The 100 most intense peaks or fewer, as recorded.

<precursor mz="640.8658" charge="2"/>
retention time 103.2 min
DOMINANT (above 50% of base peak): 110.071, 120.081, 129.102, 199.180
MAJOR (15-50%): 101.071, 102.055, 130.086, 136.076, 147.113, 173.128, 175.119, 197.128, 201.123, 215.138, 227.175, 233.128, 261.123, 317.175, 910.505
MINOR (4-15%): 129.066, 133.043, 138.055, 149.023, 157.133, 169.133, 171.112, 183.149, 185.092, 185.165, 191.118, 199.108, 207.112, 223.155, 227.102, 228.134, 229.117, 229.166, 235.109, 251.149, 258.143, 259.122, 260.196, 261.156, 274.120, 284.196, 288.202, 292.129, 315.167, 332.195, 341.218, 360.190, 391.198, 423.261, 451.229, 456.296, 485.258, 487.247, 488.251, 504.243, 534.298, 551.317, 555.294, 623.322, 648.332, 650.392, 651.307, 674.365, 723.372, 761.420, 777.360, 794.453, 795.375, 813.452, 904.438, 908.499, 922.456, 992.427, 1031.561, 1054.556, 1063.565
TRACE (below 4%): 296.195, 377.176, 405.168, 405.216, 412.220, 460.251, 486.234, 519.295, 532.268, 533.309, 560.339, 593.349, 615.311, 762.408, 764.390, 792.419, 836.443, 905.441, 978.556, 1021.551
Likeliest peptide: IIGSPYVQYIK (99%)
Molecular formula: C62H97N13O16
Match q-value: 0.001
Measured neutral mass: 1279.717 Da
Cleavage: one end was not made by the enzyme
What each peak is: imm(Q) 101.071 | y1-H2O 129.102 | y1-NH3 130.086 | imm(Y) 136.076 | y1 147.113 | a2 199.180 | b2 227.175 | internal IGS 258.143 | y2 260.196 | b3 284.196 | internal PYV 360.190 | internal YVQ 391.198 | internal QYI 405.216 | y3 423.261 | internal PYVQ 488.251 | y4-H2O 533.309 | y4-NH3 534.298 | y4 551.317 | y5 650.392 | y6 813.452 | y7 910.505 | y9 1054.556

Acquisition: Species: Schistosoma mansoni. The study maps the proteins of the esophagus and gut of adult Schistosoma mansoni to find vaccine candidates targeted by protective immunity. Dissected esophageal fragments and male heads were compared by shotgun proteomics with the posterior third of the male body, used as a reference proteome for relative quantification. The peptides result from digestion with trypsin.